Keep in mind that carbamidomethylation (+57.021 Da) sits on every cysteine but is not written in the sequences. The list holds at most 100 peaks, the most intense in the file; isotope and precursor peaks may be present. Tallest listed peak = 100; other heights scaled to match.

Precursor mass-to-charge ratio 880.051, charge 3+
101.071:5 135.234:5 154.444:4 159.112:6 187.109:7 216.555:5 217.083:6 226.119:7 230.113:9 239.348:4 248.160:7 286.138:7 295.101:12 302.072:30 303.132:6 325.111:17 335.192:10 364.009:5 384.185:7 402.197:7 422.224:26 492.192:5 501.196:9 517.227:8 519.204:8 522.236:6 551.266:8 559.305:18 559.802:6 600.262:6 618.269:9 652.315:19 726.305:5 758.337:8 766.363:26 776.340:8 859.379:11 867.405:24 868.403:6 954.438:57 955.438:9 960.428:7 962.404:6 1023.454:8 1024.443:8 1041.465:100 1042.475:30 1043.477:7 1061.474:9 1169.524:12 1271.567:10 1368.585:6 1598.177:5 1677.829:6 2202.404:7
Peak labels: 1041.47 [y10+]; 954.44 [y9+]; 1042.48 [y10+ isotope]; 422.22 [y4+]; 766.36 [y7+]; 867.41 [y8+]; 652.32 [y6+]; 1169.52 [y11+]; 859.38 [b10-H2O+]; 335.19 [y3+]; 230.11 [TQ internal]; 618.27 [b7+]; 955.44 [y9+ isotope]; 1061.47 [y21++]; 758.34 [b9-H2O+]; 776.34 [b9+]; 551.27 [y5+]; 1024.44 [y10-NH3+]; 517.23 [b6+]; 1023.45 [y10-H2O+]; 1043.48 [y10+ 2nd isotope]; 402.20 [b5+]; 960.43 [b11-H2O+]; 248.16 [y2+]; 226.12 [b3-H2O+]; 384.19 [b5-H2O+]; 187.11 [b2+]; 868.40 [y8+ isotope]; 600.26 [b7-H2O+]; 1368.59 [b15+]; 303.13 [QSS internal]; 217.08 [DT internal]; 159.11 [a2+]; 101.07 [immonium Q]
Match: VSGSADTSATTTSSDTQSSTNTESSTK
Match confidence: 0.99
Elemental formula: C100H168N30O53; Bonds covered: 16 of 26; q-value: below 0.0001; From protein: Peptidoglycan endopeptidase (BSQ49_11125, A0A3S6QRJ6); Residues: 141-167; Observed mass: 2637.131 Da

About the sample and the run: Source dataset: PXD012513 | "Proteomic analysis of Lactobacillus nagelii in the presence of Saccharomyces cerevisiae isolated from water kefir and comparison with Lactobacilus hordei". The protease here was trypsin. For these measurements the instrument was Q Exactive HF and fragmentation was done by HCD.